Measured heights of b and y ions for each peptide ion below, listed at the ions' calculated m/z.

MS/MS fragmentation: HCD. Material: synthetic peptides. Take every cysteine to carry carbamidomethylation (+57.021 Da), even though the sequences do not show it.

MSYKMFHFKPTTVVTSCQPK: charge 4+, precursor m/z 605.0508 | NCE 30
147.113,48 y1;219.080,56 b2;244.166,172 y2;266.631,11 y4 2+;310.147,25 y5 2+
360.671,82 y6 2+;372.224,25 y3;382.143,12 b3;410.205,33 y7 2+;463.207,31 b7 2+
466.895,9 b11 3+;500.577,28 b12 3+;532.255,161 y4;533.600,29 b13 3+;536.741,14 b8 2+
566.623,11 b14 3+;600.305,37 b15 3+;600.788,75 b9 2+;609.313,20 y11 2+;619.287,442 y5
641.279,39 b5;673.361,23 y12 2+;679.353,23 y17 3+;699.839,45 b11 2+;720.334,1000 y6
733.708,21 y18 3+;750.362,195 b12 2+;762.719,29 y19 3+;788.347,30 b6;799.897,374 b13 2+
819.403,329 y7;849.431,73 b14 2+;918.471,28 y8;925.406,40 b7;1072.474,46 b8
1200.569,29 b9;1217.620,18 y11

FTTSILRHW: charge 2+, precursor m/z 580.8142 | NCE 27
205.097,248 y1;249.123,290 b2;342.156,118 y2;406.232,66 y6 2+;437.203,35 b4
456.756,499 y7 2+;478.769,186 b8 2+;498.257,189 y3;507.280,344 y8 2+;550.287,57 b5
611.341,452 y4;724.425,210 y5;811.457,484 y6;819.472,183 b7;912.505,1000 y7
956.531,273 b8;1013.553,150 y8

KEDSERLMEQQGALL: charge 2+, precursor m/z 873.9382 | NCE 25
245.186,59 y2;258.145,7 b2;501.303,39 y5;589.246,10 b5;623.790,47 b10 2+
629.362,37 y6;687.820,195 b11 2+;716.330,160 b12 2+;745.348,23 b6;745.369,23 y13 2+
751.849,888 b13 2+;758.404,23 y7;808.391,1000 b14 2+;858.432,29 b7;989.472,67 b8
1118.515,80 b9;1158.630,20 y10;1246.573,63 b10;1374.705,53 y12;1502.690,14 b13

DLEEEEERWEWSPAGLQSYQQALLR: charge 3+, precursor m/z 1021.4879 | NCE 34
175.119,463 y1;229.118,268 b2;288.203,182 y2;358.161,116 b3;401.287,202 y3
472.324,219 y4;600.383,188 y5;722.899,182 y13 2+;728.441,367 y6;891.505,376 y7
978.537,1000 y8;1030.432,226 b8;1106.595,624 y9;1216.512,87 b9;1219.679,116 y10
1224.109,90 y20 2+;1276.701,413 y11;1288.630,100 y21 2+;1345.554,493 b10;1347.738,221 y12
1444.791,423 y13;1618.666,244 b12

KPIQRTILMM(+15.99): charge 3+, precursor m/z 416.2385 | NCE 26
166.053,830 y1;226.155,12 b2;297.094,141 y2;339.239,10 b3;362.727,18 b6 2+
419.269,180 b7 2+;467.298,91 b4;475.811,806 b8 2+;541.331,1000 b9 2+;837.531,23 b7
950.615,72 b8

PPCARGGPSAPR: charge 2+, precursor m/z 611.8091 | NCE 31
175.119,637 y1;272.172,416 y2;355.143,229 b3;434.741,379 y9 2+;524.753,300 b11 2+
563.283,1000 y11 2+;582.282,738 b5;641.337,631 y7;951.447,681 b10;1048.499,414 b11